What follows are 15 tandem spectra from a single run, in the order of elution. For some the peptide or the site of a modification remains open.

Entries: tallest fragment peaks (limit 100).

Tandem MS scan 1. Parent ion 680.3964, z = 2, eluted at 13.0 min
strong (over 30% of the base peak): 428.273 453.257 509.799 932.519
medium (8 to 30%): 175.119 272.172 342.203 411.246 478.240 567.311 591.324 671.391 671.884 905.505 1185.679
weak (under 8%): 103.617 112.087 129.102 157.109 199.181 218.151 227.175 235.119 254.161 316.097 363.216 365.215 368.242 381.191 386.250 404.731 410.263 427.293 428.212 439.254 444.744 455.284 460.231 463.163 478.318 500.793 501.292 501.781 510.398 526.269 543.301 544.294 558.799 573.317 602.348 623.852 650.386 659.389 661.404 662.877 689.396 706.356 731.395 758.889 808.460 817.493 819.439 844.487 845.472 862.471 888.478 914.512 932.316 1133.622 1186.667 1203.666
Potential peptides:
#1 ILDLPHKDPRR	very strong
Calculated monoisotopic mass: 1358.7783 Da
Peak identities: {"y1": 175.12, "y3": 428.27, "y4": 543.30, "y5": 671.39, "y6": 808.46, "y6++": 404.73, "y7": 905.51, "y7++": 453.26, "y8++": 509.80, "y9": 1133.62, "y9++": 567.31, "y10++": 623.85, "b2": 227.18, "b3": 342.20, "b4": 455.28, "b6": 689.40, "b7": 817.49, "b8": 932.52, "b10": 1185.68, "y1-H2O": 157.11, "y3-H2O": 410.26, "y3-NH3": 411.25, "y4-NH3": 526.27, "y7-NH3": 888.48, "y7-NH3++": 444.74, "y8-H2O++": 500.79, "y9-NH3++": 558.80, "b8-H2O": 914.51, "a2": 199.18, "a4": 427.29, "a6": 661.40, "prec-NH3++": 671.88, "internal PH": 235.12, "internal PR": 254.16, "internal PHK": 363.22, "internal HKD": 381.19, "internal LDLP": 439.25, "internal PHKD": 478.24, "internal PHKDPR": 731.40, "R-NH3 immonium": 112.09, "y8-H2O++ isotope": 501.29}

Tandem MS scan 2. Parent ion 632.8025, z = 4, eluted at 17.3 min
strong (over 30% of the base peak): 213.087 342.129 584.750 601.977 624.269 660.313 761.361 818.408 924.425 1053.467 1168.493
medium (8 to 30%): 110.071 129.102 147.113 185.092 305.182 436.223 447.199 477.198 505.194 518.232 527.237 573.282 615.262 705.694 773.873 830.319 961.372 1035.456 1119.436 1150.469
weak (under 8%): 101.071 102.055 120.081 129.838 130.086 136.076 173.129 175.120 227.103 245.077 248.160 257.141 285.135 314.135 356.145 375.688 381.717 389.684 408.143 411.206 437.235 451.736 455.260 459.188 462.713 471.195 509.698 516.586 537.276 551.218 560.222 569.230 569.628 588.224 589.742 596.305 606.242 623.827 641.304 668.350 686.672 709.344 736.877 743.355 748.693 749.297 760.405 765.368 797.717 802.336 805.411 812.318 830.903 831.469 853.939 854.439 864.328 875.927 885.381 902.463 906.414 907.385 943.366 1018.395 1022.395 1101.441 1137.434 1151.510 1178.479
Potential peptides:
#1 HFADIGHDPAERTTTYENVQAR	strong
Calculated monoisotopic mass: 2527.1840 Da
Peak identities: {"y1": 175.12, "y14++": 818.41, "y15++": 875.93, "y18+++": 686.67, "y20+++": 748.69, "y21+++": 797.72, "b2": 285.14, "b4": 471.20, "b6": 641.30, "b7++": 389.68, "b8++": 447.20, "y13-NH3++": 761.36, "a2": 257.14, "Q immonium": 101.07, "E immonium": 102.06, "H immonium": 110.07, "F immonium": 120.08, "Y immonium": 136.08}

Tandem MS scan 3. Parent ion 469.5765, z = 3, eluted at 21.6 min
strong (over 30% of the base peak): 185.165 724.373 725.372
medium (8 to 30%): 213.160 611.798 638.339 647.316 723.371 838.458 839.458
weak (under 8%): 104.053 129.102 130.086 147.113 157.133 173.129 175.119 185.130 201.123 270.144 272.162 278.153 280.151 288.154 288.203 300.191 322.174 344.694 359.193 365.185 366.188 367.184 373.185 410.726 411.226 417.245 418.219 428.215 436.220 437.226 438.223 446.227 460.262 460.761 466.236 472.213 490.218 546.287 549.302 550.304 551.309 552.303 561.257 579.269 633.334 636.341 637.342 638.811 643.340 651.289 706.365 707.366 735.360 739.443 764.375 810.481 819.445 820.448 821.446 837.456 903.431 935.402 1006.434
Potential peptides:
#1 IAYREMPEELR	strong
Calculated monoisotopic mass: 1405.7024 Da
Peak identities: {"y1": 175.12, "y2": 288.20, "y3": 417.25, "y4": 546.29, "y5": 643.34, "y5++": 322.17, "y7": 903.43, "y9++": 611.80, "y10++": 647.32, "b2": 185.13, "b5": 633.33, "b6": 764.38, "a2": 157.13, "M immonium": 104.05}
Probably co-isolated: VLSSLASMK [z=2] - y1 147.11, b2 213.16, y2 278.15, b3 300.19, y3 365.19, y4 436.22, y5 549.30, y6 636.34, y7 723.37

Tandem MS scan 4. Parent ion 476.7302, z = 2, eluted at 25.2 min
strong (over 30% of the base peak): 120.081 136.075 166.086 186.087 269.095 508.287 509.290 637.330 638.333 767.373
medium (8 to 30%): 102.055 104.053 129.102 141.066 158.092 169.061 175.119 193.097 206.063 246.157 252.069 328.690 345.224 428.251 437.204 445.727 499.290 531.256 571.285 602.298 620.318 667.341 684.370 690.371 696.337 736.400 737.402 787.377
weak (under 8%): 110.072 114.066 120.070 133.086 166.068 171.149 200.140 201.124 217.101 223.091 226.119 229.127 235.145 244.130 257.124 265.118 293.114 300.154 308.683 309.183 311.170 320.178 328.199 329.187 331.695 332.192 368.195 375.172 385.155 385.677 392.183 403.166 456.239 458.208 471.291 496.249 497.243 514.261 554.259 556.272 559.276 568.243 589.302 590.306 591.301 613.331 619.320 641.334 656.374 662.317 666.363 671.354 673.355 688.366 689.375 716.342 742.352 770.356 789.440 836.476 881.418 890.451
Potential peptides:
#1 ANAKEGLCF	very strong
Calculated monoisotopic mass: 951.4484 Da
Peak identities: {"y1": 166.09, "y2": 269.10, "y5": 568.24, "y6": 696.34, "y7": 767.37, "y8": 881.42, "b2": 186.09, "b3": 257.12, "b5": 514.26, "b6": 571.29, "b7": 684.37, "b8": 787.38, "b2-NH3": 169.06, "b4-NH3": 368.20, "b5-H2O": 496.25, "b6-NH3": 554.26, "b7-NH3": 667.34, "b8-NH3": 770.36, "b8-NH3++": 385.68, "a2": 158.09, "a3": 229.13, "a7": 656.37, "internal EGL": 300.15, "internal EGLC": 403.17, "internal KEGL": 428.25, "E immonium": 102.06, "F immonium": 120.08}
Probably co-isolated: MDKTIVVEYVAR [z=3] - y1 175.12, y2 246.16, y3 345.22, b3 375.17, y4 508.29, b5 589.30, y5 637.33, b6 688.37, y6 736.40

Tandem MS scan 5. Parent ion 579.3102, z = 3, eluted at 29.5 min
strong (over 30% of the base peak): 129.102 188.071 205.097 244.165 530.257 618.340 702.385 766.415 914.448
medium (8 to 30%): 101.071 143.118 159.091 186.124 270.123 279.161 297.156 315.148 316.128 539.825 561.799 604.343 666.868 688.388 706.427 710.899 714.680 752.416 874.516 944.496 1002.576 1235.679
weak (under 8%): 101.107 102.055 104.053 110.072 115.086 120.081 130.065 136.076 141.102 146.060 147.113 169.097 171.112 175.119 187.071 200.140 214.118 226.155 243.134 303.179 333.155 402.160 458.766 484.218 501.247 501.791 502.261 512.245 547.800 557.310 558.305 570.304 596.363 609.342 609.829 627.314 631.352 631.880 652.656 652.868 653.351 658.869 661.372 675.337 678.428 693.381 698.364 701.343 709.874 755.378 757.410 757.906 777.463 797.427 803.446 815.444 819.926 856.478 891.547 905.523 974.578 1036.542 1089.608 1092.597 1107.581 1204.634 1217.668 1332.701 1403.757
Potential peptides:
#1 KADSGAPPLRELPAQW	very strong
Calculated monoisotopic mass: 1734.9053 Da
Peak identities: {"y1": 205.10, "y2": 333.16, "y4": 501.25, "b2": 200.14, "b6": 530.26, "b7": 627.31, "b11++": 561.80, "b12": 1235.68, "b12++": 618.34, "b13++": 666.87, "b14": 1403.76, "b14++": 702.39, "b15++": 766.42, "y2-H2O": 315.15, "y2-NH3": 316.13, "y4-NH3": 484.22, "b3-H2O": 297.16, "b6-H2O": 512.25, "b12-H2O": 1217.67, "b12-H2O++": 609.34, "b12-NH3++": 609.83, "b14-H2O++": 693.38, "b15-H2O++": 757.41, "b15-NH3++": 757.91, "a1": 101.11, "a6": 502.26, "internal PPLREL": 706.43, "Q immonium": 101.07, "E immonium": 102.06, "W immonium": 159.09}

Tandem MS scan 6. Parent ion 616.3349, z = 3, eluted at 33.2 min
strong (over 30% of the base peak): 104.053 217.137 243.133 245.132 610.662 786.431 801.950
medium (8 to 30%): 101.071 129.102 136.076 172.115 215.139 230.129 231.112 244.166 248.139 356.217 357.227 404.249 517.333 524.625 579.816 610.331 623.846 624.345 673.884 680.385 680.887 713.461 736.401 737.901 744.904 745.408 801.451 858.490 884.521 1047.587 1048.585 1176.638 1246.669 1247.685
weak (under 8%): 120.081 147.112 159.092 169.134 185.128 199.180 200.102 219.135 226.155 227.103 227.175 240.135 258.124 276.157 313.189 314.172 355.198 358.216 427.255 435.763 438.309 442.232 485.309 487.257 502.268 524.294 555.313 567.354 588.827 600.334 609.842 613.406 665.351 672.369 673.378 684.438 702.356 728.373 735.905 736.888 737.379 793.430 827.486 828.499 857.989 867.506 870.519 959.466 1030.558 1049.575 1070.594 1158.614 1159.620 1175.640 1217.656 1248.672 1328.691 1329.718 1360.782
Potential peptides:
#1 QFPEKFAEWAKQLPK	very strong
Calculated monoisotopic mass: 1845.9778 Da
Peak identities: {"y1": 147.11, "y2": 244.17, "y4": 485.31, "y5": 613.41, "y6": 684.44, "y7": 870.52, "y7++": 435.76, "y9": 1070.59, "y10": 1217.66, "y11++": 673.38, "y12++": 737.90, "y13++": 786.43, "y13+++": 524.63, "y1-H2O": 129.10, "y2-H2O": 226.16, "y7-NH3++": 427.26, "y10-H2O++": 600.33, "b2-H2O": 258.12, "b8-H2O": 959.47, "a1": 101.07, "a2": 248.14, "prec-H2O+++": 610.33, "prec-NH3+++": 610.66, "F immonium": 120.08, "W immonium": 159.09, "y11++ isotope": 673.88}

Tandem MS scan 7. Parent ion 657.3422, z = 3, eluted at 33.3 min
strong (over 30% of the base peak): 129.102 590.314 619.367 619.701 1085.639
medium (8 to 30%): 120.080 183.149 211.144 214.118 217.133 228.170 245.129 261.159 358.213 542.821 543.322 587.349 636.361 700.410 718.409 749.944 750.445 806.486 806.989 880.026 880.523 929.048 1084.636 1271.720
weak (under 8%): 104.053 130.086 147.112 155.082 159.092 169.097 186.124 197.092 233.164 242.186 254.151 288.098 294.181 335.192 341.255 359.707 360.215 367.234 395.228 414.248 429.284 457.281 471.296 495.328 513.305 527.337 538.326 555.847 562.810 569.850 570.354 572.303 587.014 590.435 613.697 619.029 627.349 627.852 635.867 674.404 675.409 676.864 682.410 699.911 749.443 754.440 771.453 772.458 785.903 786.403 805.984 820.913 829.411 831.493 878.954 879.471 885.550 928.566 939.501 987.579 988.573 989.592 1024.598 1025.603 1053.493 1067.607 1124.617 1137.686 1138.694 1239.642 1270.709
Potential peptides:
#1 VNVSSMLDGPGNYKITFK	strong
Calculated monoisotopic mass: 1968.9979 Da
Peak identities: {"y1": 147.11, "y2": 294.18, "y3": 395.23, "y9": 1067.61, "y10": 1124.62, "y10++": 562.81, "y11": 1239.64, "y12++": 676.86, "y14++": 785.90, "y15++": 829.41, "y16++": 878.95, "b2": 214.12, "y1-H2O": 129.10, "y1-NH3": 130.09, "y15-NH3++": 820.91, "b2-NH3": 197.09, "a2": 186.12, "M immonium": 104.05, "F immonium": 120.08, "y14++ isotope": 786.40}
Probably co-isolated: IPFIVKWPGVIKPGTTSK [z=3] - b2 211.14, y3 335.19, b3 358.21, b4 471.30, y6 590.31, y7 718.41, y8 831.49, y10 987.58, y11 1084.64, b10 1137.69, y12 1270.71

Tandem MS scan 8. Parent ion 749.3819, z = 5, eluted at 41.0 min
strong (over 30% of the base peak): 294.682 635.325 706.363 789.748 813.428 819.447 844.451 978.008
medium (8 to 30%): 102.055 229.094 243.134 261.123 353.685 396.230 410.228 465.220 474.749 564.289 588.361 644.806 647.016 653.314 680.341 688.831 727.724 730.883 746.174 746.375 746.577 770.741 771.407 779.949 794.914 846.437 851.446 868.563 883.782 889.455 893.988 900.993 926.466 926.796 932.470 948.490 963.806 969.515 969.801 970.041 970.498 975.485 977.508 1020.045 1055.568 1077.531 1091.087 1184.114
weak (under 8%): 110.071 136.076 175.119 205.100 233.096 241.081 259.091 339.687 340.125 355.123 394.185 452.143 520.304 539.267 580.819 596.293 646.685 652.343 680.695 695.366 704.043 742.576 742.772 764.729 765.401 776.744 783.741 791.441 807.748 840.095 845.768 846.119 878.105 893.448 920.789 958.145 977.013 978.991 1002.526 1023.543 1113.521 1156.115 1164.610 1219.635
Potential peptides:
#1 AGQHAVAALEENNAGEAATHLVQATQALAAMDGISRR	very strong
Calculated monoisotopic mass: 3741.8605 Da
Peak identities: {"y1": 175.12, "y5": 588.36, "y5++": 294.68, "y11++": 580.82, "y13++": 695.37, "y14++": 730.88, "y15++": 794.91, "y16++": 844.45, "y17++": 900.99, "y18++": 969.52, "y18+++": 646.69, "y19++": 1020.05, "y20++": 1055.57, "y20+++": 704.04, "y21++": 1091.09, "y21+++": 727.72, "y22+++": 770.74, "y23++": 1184.11, "y23+++": 789.75, "y24++": 1219.64, "y24+++": 813.43, "y25+++": 851.45, "y26+++": 889.46, "y27+++": 932.47, "y28+++": 975.49, "b4": 394.19, "b5": 465.22, "b6": 564.29, "b7": 635.33, "b8": 706.36, "b8++": 353.69, "b9": 819.45, "b9++": 410.23, "b10": 948.49, "b10++": 474.75, "b11": 1077.53, "b11++": 539.27, "b12++": 596.29, "b13++": 653.31, "b14++": 688.83, "b30+++": 970.50, "b13-NH3++": 644.81, "internal NN": 229.09, "internal EE-H2O": 241.08, "internal LE": 243.13, "internal EE": 259.09, "E immonium": 102.06, "H immonium": 110.07, "y18+++ isotope": 647.02}

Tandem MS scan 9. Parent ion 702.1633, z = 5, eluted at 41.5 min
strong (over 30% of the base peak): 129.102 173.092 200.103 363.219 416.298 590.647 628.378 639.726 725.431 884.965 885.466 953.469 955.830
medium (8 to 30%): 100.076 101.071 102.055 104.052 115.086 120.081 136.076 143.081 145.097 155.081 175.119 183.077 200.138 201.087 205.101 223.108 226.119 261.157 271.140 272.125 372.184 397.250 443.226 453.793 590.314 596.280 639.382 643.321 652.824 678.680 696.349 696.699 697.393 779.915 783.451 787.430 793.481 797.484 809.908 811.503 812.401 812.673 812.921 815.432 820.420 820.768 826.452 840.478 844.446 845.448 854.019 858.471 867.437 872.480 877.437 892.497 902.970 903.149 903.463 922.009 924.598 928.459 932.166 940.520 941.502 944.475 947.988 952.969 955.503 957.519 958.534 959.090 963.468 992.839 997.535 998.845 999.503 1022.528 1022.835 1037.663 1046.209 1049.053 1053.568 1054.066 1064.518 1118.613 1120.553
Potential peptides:
#1 ATAQAAEASDEDLKTYYNLIRDQLTPPDLRK	strong
Calculated monoisotopic mass: 3505.7689 Da
Peak identities: {"y3": 416.30, "y5": 628.38, "y6": 725.43, "y6++": 363.22, "y17++": 1053.57, "y24+++": 955.50, "b2": 173.09, "b4": 372.18, "b5": 443.23, "y1-H2O": 129.10, "y3-NH3++": 200.14, "b2-H2O": 155.08, "b3-H2O": 226.12, "a2": 145.10, "internal AQA": 271.14, "internal AAE": 272.13, "Q immonium": 101.07, "E immonium": 102.06, "Y immonium": 136.08, "y24+++ isotope": 955.83, "y17++ isotope": 1054.07}

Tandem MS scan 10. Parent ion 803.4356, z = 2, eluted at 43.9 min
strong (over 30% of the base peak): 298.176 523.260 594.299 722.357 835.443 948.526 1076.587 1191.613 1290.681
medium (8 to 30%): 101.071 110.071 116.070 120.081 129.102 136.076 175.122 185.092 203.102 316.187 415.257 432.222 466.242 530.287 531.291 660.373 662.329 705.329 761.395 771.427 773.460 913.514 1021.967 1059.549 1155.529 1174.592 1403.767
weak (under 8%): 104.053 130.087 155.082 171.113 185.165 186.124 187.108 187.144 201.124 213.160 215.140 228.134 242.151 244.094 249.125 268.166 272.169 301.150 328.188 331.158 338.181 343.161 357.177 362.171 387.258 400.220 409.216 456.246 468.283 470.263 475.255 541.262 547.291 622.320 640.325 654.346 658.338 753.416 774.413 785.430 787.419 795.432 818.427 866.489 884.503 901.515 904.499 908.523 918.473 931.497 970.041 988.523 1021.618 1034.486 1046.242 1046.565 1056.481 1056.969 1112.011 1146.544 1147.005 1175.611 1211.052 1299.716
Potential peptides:
#1 TTLVDQLLQAGGAYR	very strong
Calculated monoisotopic mass: 1604.8522 Da
Peak identities: {"y1": 175.12, "y2": 338.18, "y3": 409.22, "y4": 466.24, "y5": 523.26, "y6": 594.30, "y7": 722.36, "y8": 835.44, "y9": 948.53, "y10": 1076.59, "y11": 1191.61, "y12": 1290.68, "y13": 1403.77, "b2": 203.10, "b3": 316.19, "b4": 415.26, "b5": 530.29, "b6": 658.34, "b7": 771.43, "b8": 884.50, "y7-NH3": 705.33, "y8-NH3": 818.43, "y9-NH3": 931.50, "y10-NH3": 1059.55, "y11-NH3": 1174.59, "b2-H2O": 185.09, "b3-H2O": 298.18, "b6-H2O": 640.33, "b7-H2O": 753.42, "b8-H2O": 866.49, "a4": 387.26, "internal LV-CO": 185.17, "internal TL-CO": 187.14, "internal LV": 213.16, "internal TL": 215.14, "internal QL": 242.15, "internal DQ": 244.09, "internal LVD": 328.19, "internal VDQ": 343.16, "internal DQL": 357.18, "internal LVDQ": 456.25, "internal DQLL": 470.26, "Q immonium": 101.07, "Y immonium": 136.08}

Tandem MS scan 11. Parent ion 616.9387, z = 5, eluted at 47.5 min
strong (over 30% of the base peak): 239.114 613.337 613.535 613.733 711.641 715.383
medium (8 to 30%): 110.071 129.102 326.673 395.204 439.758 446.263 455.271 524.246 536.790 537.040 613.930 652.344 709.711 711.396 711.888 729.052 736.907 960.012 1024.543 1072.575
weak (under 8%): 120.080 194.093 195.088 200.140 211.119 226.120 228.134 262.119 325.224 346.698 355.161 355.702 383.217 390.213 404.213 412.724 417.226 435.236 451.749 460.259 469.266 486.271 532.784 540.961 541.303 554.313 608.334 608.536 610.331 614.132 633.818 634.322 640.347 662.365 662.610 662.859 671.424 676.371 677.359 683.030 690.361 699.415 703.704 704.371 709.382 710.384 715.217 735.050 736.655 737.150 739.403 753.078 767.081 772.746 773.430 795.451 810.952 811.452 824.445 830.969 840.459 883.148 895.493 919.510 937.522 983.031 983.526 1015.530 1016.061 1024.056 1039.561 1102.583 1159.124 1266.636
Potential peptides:
#1 HTPVKFNIPQEEAVERLVDLIKEYGR	very strong
Calculated monoisotopic mass: 3079.6455 Da
Peak identities: {"y3": 395.20, "y4": 524.25, "y5": 652.34, "y5++": 326.67, "y6++": 383.22, "y7++": 439.76, "y13++": 795.45, "y14++": 830.97, "y14+++": 554.31, "y15++": 895.49, "y16++": 960.01, "y16+++": 640.35, "y17++": 1024.06, "y17+++": 683.03, "y18++": 1072.58, "y18+++": 715.38, "y19+++": 753.08, "b2": 239.11, "b4": 435.24, "b6++": 355.70, "b7": 824.45, "b7++": 412.72, "b8": 937.52, "b8++": 469.27, "b19+++": 735.05, "b20+++": 772.75, "y5-H2O": 634.32, "y12-H2O++": 736.91, "y17-NH3++": 1015.53, "b4-H2O": 417.23, "b6-H2O++": 346.70, "b7-NH3++": 404.21, "b8-H2O": 919.51, "b8-H2O++": 460.26, "a2": 211.12, "prec-H2O^5": 613.34, "prec-NH3^5": 613.54, "internal NI-CO": 200.14, "internal PQ": 226.12, "internal NI": 228.13, "internal FN": 262.12, "internal PVK": 325.22, "internal PQE": 355.16, "internal KFN": 390.21, "internal PVKFNI": 699.42, "H immonium": 110.07, "F immonium": 120.08, "prec-NH3^5 isotope": 613.73, "prec-NH3^5 2nd isotope": 613.93, "prec-NH3^5 3rd isotope": 614.13}

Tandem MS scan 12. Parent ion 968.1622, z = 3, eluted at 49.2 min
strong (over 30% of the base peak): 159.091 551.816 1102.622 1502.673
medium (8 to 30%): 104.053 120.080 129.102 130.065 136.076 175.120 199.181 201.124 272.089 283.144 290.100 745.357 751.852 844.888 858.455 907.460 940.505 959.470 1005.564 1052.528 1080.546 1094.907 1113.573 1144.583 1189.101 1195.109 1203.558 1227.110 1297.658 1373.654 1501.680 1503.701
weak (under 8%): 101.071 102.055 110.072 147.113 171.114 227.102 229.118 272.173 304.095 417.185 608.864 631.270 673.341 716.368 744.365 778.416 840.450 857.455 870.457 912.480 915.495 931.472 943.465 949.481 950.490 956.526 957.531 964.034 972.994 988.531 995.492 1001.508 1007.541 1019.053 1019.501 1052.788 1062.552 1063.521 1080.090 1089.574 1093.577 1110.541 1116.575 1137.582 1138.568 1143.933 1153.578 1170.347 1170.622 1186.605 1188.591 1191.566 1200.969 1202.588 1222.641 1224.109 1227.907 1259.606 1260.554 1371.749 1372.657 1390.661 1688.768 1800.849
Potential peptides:
#1 FYEQAFREMGLEWIPSQGNFILVK	weak
Peak identities: {"y1": 147.11, "y9": 1005.56, "y10": 1102.62, "y10++": 551.82, "b11": 1372.66, "b12": 1501.68, "b14": 1800.85, "y1-H2O": 129.10, "y9-NH3": 988.53, "a2": 283.14, "Q immonium": 101.07, "E immonium": 102.06, "M immonium": 104.05, "F immonium": 120.08, "Y immonium": 136.08, "W immonium": 159.09, "b11 isotope": 1373.65, "b12 isotope": 1502.67}

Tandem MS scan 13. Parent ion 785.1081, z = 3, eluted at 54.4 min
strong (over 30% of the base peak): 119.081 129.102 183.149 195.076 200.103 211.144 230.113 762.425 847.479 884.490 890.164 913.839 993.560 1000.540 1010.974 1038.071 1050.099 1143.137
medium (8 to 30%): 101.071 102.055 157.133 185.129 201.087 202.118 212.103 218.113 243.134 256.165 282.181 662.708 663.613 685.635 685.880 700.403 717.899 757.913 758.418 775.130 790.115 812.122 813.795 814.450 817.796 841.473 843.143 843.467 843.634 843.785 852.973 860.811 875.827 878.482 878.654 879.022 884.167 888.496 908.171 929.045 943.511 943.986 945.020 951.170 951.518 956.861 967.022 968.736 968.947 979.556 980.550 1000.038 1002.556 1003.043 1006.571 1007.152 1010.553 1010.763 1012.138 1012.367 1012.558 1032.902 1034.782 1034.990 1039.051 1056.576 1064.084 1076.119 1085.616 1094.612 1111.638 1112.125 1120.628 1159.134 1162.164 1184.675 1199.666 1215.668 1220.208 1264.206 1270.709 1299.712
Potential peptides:
#1 LAAVLEEIADLEAQTAKLDALR	strong
Calculated monoisotopic mass: 2352.2900 Da
Peak identities: {"y11": 1215.67, "y14++": 757.91, "y15++": 814.45, "y18++": 1000.04, "b2": 185.13, "b3": 256.17, "a2": 157.13, "Q immonium": 101.07, "E immonium": 102.06, "y14++ isotope": 758.42, "y18++ isotope": 1000.54}

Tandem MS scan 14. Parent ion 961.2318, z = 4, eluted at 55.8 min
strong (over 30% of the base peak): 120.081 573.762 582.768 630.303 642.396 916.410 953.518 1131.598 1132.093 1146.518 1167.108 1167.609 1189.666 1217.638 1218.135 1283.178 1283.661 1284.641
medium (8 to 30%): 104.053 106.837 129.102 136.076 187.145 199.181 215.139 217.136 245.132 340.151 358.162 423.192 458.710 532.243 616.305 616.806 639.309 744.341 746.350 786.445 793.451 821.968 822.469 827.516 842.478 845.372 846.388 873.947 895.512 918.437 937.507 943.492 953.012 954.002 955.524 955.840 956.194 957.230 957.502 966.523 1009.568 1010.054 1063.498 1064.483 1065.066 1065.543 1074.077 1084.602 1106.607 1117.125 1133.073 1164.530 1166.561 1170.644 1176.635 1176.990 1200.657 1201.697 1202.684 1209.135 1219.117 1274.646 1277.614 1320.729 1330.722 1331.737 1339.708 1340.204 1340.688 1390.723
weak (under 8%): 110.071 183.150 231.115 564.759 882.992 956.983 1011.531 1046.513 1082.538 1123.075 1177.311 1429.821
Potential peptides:
#1 TGRAEASGDAFTIMTADELDFAAAVENFIGKPIERK	very strong
Calculated monoisotopic mass: 3840.8993 Da
Peak identities: {"y5": 642.40, "y7": 827.52, "y10": 1201.70, "y11": 1330.72, "y12": 1429.82, "y14++": 786.45, "y15++": 821.97, "y16++": 895.51, "y17++": 953.01, "y18++": 1009.57, "y19++": 1074.08, "y20++": 1131.60, "y21++": 1167.11, "y22++": 1217.64, "y23++": 1283.18, "y24++": 1339.71, "b9": 845.37, "b9++": 423.19, "b10": 916.41, "b10++": 458.71, "b11": 1063.50, "b11++": 532.24, "b12": 1164.53, "b12++": 582.77, "b13": 1277.61, "b13++": 639.31, "y1-H2O": 129.10, "y19-H2O++": 1065.07, "y20-NH3++": 1123.08, "y22-NH3++": 1209.14, "y23-NH3++": 1274.65, "b12-H2O": 1146.52, "b12-H2O++": 573.76, "b13-H2O++": 630.30, "b15-H2O++": 746.35, "prec-NH3++++": 956.98, "internal TI-CO": 187.15, "internal TI": 215.14, "internal IM-CO": 217.14, "internal IM": 245.13, "internal DEL-H2O": 340.15, "internal DEL": 358.16, "M immonium": 104.05, "F immonium": 120.08, "y15++ isotope": 822.47, "y17++ isotope": 953.52, "prec-NH3++++ isotope": 957.23, "y20++ isotope": 1132.09, "y21++ isotope": 1167.61, "y22++ isotope": 1218.14, "y24++ isotope": 1340.20}

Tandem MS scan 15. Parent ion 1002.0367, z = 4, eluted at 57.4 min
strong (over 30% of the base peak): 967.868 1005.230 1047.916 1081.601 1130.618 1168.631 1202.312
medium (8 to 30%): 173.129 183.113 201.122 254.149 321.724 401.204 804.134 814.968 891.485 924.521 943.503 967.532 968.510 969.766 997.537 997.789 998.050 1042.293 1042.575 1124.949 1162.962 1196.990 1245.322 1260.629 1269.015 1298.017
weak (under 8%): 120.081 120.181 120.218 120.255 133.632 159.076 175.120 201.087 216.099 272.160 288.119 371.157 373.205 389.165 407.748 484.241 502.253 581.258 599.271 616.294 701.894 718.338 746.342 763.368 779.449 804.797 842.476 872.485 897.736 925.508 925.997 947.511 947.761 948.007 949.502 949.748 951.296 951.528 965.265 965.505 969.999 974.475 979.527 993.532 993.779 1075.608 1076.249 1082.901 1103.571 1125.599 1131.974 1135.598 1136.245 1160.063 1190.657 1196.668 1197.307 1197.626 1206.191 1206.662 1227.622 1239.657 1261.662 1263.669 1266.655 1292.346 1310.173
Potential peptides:
#1 ISAETNFTQIEVFDIVQRAVDIISSTLAEGDRVVIR	very strong
Calculated monoisotopic mass: 4004.1219 Da
Peak identities: {"y1": 175.12, "y5++": 321.72, "y7++": 407.75, "y13++": 701.89, "y15++": 814.97, "y16++": 872.49, "y22+++": 804.13, "y23+++": 842.48, "y24+++": 891.49, "y25+++": 924.52, "y26+++": 967.53, "y27+++": 1005.23, "y28+++": 1047.92, "y29+++": 1081.60, "y30+++": 1130.62, "y31+++": 1168.63, "y32+++": 1202.31, "y33+++": 1245.32, "y34+++": 1269.02, "y35+++": 1298.02, "b2": 201.12, "b3": 272.16, "b4": 401.20, "b5": 502.25, "b6": 616.29, "b7": 763.37, "y8-H2O": 925.51, "y22-H2O++": 1196.67, "b2-H2O": 183.11, "b3-H2O": 254.15, "b5-H2O": 484.24, "b6-NH3": 599.27, "b7-NH3": 746.34, "b9-H2O": 974.48, "a2": 173.13, "a4": 373.21, "prec-H2O++++": 997.54, "prec-NH3++++": 997.79, "internal SA": 159.08, "internal AE": 201.09, "internal TN": 216.10, "internal SAE": 288.12, "internal SAET": 389.17, "F immonium": 120.08, "y26+++ isotope": 967.87}

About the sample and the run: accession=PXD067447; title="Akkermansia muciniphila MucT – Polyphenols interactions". The sample under study is from Akkermansia muciniphila ATCC BAA-835. Sample details: strain: MucT (ATCC BAA-835); material: cells; medium: basal medium; treatment: vehicle control; time: 12 h. Proteolysis was carried out with trypsin. Measured on Orbitrap Exploris 480 (HCD).